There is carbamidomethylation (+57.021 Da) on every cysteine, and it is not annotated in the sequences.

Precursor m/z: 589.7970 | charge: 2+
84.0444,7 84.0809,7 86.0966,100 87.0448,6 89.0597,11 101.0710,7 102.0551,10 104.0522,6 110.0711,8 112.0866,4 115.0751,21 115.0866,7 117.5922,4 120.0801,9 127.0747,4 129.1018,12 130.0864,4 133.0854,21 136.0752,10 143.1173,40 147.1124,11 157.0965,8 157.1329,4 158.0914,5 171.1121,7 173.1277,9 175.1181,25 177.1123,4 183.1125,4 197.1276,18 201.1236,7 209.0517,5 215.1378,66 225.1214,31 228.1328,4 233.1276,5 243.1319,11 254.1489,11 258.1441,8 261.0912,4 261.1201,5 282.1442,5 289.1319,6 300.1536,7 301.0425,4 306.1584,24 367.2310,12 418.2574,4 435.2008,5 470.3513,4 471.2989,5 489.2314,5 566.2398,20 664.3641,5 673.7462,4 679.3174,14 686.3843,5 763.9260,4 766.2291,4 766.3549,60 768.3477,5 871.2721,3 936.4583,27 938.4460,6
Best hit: ELGISLMEMR, 0.99
PTMs: none
Monoisotopic mass: 1177.5835 Da
Precursor mass error: -3.4 ppm
Bond coverage: 8 of 9
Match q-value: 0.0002
Ion assignments: 84.0444 (imm. E-H2O), 86.0966 (imm. L/I), 102.0551 (a_1), 104.0522 (imm. M), 112.0866 (imm. R-NH3), 143.1173 (int LG-CO), 158.0914 (y_1-NH3), 171.1121 (int LG), 173.1277 (int IS-CO), 175.1181 (y_1), 183.1125 (int IS-H2O), 201.1236 (int IS), 215.1378 (a_2), 225.1214 (b_2-H2O), 243.1319 (b_2), 258.1441 (int GIS), 261.0912 (int ME), 282.1442 (b_3-H2O), 289.1319 (y_2-NH3), 300.1536 (b_3), 306.1584 (y_2), 435.2008 (y_3), 566.2398 (y_4), 679.3174 (y_5), 766.3549 (y_6), 936.4583 (y_8)

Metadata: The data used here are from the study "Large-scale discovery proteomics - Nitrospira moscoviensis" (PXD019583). Sample from Nitrospira moscoviensis. Sample conditions: run type: fraction series; strain: M-1; genome: NZ_CP011801.1; material: cells; medium: NOB mineral salts medium with nitrite; setting: membrane bioreactor, steady state; extract: soluble protein fraction, high pH reversed-phase fractionated; fraction: high pH fraction 5. Protein digestion was performed with trypsin. Mass spectrometer: Q Exactive.